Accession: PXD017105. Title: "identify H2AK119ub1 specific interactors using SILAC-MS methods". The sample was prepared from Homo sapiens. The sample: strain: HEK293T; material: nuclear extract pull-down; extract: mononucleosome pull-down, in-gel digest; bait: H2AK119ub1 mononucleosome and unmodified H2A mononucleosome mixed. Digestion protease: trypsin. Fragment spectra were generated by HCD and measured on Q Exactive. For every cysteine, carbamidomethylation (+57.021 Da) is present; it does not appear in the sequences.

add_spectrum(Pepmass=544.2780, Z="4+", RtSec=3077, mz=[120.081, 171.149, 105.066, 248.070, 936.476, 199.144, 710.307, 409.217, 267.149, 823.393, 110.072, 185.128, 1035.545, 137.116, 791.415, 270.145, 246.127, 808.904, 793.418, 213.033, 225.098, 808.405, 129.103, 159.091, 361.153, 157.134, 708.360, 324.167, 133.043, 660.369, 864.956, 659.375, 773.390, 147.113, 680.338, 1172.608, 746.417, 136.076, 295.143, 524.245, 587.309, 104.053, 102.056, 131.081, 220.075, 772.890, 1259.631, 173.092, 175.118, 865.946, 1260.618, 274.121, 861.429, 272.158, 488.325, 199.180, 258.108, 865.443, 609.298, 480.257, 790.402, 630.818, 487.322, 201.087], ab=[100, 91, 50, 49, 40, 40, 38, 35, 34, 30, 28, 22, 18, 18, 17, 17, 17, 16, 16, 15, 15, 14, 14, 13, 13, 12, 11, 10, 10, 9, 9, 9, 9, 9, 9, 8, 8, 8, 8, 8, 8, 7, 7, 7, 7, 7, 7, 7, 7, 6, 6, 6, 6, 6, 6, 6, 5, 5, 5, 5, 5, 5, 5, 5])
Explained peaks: 185.128: y1 +R[Label:13C(6)15N(4)], 272.158: y2 +S, 409.217: y3 +H, 524.245: y4 +D, 710.307: y6 +GE, 823.393: y7 +I, 936.476: y8 +I, 1035.545: y9 +V, 1172.608: y10 +H, 1259.631: y11 +S, 708.360: y13++ +GV, 772.890: y14++ +E, 808.405: y15++ +A, 864.956: y16++ +L, 199.144: b2 +VV, 171.149: a2, 258.108: AEG internal, 324.167: VSH internal, 361.153: SCL internal, 102.056: imm. E, 110.072: imm. H, 133.043: imm. C(cam), 773.390: y14++ 13C, 808.904: y15++ 13C
Possible sequences:
* VVSCLAEGVSHVIIGEDHSR[Label:13C(6)15N(4)], probability 99%
Precursor error: +0.2 ppm | Intensity explained: 46% | Bonds covered: 15 of 19 | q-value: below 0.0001 | Protein match: DNA ligase 4 (LIG4, P49917) | Location: 852-871 | Stretches of unproven order: S3-C4, G8-V9, G15-E16